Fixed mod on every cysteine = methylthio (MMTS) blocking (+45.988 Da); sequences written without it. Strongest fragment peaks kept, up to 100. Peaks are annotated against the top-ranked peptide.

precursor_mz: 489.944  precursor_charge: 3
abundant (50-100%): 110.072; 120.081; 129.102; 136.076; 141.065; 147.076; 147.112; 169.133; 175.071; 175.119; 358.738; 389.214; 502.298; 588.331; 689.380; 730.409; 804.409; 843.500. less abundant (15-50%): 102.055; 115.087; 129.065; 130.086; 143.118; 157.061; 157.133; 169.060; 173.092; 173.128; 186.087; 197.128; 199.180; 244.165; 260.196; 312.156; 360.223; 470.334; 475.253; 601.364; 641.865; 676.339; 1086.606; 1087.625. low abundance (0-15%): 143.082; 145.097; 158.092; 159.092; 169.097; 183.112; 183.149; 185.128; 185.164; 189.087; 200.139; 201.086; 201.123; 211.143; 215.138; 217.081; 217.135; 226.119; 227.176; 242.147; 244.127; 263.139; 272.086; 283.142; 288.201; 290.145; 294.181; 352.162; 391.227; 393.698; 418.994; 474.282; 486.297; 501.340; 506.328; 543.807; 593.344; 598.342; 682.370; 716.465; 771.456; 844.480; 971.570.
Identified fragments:
mz,ion
175.119,y1 +R
290.145,y2 +D
389.214,y3 +V
502.298,y4 +I
601.364,y5 +V
730.409,y6 +E
843.500,y7 +L
486.297,y8++ +K
1086.606,y9 +D
543.807,y9++
593.344,y10++ +V
641.865,y11++ +P
186.087,b2 +AN
283.142,b3 +P
169.060,b2-NH3
475.253,b9-NH3++
158.092,a2
312.156,int(PVD)
102.055,Imm-E
Best candidate: ANPVDKLEVIVDR
Estimated confidence: 0.99
Other possibilities: -
Mods: none | Molecular formula: C64H110N18O21 | Backbone bonds with an ion: 11 of 12 | Protein: Transcriptional regulatory protein DEP1 (DEP1, P31385) | Species: Saccharomyces cerevisiae | Residues whose order the peaks leave open: A1-N2

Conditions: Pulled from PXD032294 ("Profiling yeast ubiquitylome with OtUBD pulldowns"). The sample was sourced from Saccharomyces cerevisiae. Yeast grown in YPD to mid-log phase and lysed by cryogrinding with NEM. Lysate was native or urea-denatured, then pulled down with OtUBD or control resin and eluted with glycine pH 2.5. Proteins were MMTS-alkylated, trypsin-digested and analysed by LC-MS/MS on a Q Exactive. Proteins were digested with trypsin. The experiment used Q Exactive as its mass spectrometer.